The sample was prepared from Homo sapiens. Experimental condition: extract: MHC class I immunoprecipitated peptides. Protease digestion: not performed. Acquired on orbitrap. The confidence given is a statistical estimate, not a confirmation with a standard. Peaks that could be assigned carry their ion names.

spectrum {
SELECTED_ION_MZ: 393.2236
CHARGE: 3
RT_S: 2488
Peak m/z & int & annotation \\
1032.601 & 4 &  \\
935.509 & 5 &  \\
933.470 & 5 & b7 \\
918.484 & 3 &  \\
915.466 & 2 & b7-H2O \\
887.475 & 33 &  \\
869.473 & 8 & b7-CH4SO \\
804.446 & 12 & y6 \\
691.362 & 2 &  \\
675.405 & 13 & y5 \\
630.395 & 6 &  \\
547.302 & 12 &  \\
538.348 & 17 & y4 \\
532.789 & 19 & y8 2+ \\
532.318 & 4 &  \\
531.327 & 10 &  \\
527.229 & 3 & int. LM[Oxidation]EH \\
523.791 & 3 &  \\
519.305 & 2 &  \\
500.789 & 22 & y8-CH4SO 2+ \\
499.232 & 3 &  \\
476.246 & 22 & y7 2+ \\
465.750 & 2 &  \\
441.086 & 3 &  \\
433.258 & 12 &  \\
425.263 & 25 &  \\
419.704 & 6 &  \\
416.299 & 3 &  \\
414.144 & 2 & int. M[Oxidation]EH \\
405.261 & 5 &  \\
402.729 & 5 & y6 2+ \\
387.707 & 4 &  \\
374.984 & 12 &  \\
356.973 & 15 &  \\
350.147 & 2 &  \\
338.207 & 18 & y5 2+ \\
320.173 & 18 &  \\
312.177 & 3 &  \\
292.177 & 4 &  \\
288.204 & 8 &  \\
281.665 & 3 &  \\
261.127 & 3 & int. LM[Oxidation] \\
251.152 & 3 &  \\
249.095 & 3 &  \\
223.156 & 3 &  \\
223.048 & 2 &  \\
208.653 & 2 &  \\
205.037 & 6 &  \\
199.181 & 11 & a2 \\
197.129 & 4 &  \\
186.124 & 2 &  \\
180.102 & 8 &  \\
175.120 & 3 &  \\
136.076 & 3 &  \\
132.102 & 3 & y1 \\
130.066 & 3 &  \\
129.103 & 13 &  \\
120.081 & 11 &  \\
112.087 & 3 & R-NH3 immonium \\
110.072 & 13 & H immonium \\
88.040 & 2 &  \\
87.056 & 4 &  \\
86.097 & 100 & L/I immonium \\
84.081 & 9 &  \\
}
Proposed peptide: LLM[Oxidation]EHHRII, 99%
Calculated mass: 1176.6437 Da | Error: +4.4 ppm | Matched intensity: 49% | Bond coverage: 7 of 8 | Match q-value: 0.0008 | Species: Homo sapiens | Residues the ladder does not order: H6-R7
Likely also present: RYLNVDRKL (3+, m/z 392.90): b2 at 320.173; y3 at 416.299; b3 at 433.258; y4 at 531.327; b4 at 547.302; y5 at 630.395